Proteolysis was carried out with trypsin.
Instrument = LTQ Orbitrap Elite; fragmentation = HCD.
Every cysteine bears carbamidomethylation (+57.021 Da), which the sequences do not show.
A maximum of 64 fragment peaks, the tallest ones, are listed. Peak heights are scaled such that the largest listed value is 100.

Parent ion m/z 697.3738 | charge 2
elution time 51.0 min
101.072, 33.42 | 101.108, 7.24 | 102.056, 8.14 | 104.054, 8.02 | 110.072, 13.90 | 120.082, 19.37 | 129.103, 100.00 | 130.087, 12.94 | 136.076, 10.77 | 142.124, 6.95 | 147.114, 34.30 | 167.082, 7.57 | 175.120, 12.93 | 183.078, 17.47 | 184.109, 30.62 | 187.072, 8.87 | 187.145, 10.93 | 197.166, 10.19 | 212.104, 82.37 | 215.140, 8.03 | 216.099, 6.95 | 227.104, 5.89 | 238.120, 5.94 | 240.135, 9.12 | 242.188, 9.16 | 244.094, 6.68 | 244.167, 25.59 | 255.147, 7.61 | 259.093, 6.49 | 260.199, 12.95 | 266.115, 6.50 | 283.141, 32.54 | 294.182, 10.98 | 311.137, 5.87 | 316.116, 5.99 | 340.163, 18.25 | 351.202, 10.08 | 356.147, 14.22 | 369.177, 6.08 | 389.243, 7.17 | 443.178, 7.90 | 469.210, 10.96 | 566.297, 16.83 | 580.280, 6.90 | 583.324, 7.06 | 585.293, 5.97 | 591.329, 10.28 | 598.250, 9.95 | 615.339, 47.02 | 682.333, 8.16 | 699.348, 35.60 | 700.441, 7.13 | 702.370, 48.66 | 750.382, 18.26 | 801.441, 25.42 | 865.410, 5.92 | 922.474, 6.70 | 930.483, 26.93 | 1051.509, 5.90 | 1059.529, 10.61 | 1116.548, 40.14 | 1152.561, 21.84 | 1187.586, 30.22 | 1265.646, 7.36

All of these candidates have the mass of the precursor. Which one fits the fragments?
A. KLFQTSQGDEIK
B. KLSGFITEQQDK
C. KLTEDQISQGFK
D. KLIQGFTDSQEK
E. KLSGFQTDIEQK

Answer: C, KLTEDQISQGFK. Compare the matched b and y ions: 6 for A, 4 for B, 9 for C, 4 for D and 4 for E.

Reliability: 0.99
Annotated peaks: 101.072 immonium Q, 101.108 a1, 102.056 immonium E, 120.082 immonium F, 129.103 y1-H2O, 130.087 y1-NH3, 147.114 y1, 242.188 b2, 294.182 y2, 351.202 y3, 566.297 y5, 922.474 y8, 1051.509 y9, 1152.561 y10, 1265.646 y11